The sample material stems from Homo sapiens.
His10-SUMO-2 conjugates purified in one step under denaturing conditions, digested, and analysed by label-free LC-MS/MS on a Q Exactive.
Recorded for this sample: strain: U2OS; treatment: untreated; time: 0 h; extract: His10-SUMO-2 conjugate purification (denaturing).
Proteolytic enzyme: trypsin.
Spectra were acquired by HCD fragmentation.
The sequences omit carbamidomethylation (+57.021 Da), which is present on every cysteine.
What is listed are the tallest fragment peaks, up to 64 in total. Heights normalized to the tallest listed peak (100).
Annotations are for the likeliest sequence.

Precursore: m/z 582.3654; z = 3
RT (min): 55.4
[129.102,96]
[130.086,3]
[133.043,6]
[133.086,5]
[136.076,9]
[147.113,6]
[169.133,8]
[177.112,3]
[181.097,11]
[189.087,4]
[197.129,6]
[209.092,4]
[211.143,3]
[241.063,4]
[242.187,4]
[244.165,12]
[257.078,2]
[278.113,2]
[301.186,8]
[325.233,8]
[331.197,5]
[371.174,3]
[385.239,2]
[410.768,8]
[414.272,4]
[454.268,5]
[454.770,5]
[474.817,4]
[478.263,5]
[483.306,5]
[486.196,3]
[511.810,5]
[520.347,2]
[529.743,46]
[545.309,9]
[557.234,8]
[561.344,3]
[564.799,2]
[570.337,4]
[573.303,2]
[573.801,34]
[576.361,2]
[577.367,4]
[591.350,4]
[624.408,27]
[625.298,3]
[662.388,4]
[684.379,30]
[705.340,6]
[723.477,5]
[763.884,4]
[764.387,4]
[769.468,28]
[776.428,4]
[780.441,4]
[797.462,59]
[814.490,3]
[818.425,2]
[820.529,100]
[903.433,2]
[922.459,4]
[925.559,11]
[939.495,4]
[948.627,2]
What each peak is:
m/z 820.53: y8
m/z 129.10: y1-18
m/z 797.46: b7
m/z 684.38: b6
m/z 769.47: a7
m/z 624.41: y6
m/z 244.17: y2
m/z 925.56: b8
m/z 301.19: y3
m/z 410.77: y8^2
m/z 169.13: int. PV-28
m/z 197.13: int. PV
m/z 147.11: y1
m/z 511.81: b9^2
m/z 454.77: b8-17^2
m/z 723.48: y7
m/z 483.31: b4
m/z 780.44: b7-17
m/z 242.19: int. LK
m/z 414.27: y4
m/z 474.82: y9^2
m/z 570.34: b5
m/z 211.14: int. PL
m/z 561.34: b10^2
m/z 130.09: y1-17
m/z 520.35: int. PVPLI
m/z 948.63: y9
m/z 576.36: precursor-18^3
First choice: LRNVSNLKPVPLIGPK
ID confidence: near certain, 99%
Alternative assignments: none
Modified residues: none; Intensity explained: 66%; Species: Homo sapiens; Neutral mass: 1744.074 Da